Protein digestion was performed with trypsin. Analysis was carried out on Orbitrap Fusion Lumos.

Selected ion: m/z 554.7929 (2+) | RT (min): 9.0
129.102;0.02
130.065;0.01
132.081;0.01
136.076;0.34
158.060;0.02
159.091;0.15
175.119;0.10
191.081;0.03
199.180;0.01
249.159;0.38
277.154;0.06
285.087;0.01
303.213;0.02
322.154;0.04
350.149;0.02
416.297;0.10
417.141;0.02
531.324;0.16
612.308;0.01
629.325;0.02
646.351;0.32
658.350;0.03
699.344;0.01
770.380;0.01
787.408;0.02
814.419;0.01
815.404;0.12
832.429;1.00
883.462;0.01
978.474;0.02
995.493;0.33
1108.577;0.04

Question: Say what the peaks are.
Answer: 175.119 = y1 +R | 303.213 = y2 +K | 416.297 = y3 +L | 531.324 = y4 +D | 646.351 = y5 +D | 832.429 = y6 +W | 995.493 = y7 +Y | 277.154 = b2 +LY | 629.325 = y5-NH3 | 814.419 = y6-H2O | 815.404 = y6-NH3 | 978.474 = y7-NH3 | 249.159 = a2 | 1108.577 = precursor | 322.154 = int YW-CO | 350.149 = int YW | 417.141 = int WDD | 136.076 = immonium Y | 159.091 = immonium W

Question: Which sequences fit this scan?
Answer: LYWDDLKR
Estimated confidence: confident
Other candidates: none found

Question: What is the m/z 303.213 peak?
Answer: The peak at m/z 303.213 is assigned to y2, which represents the last 2 residues (KR), charge 1+.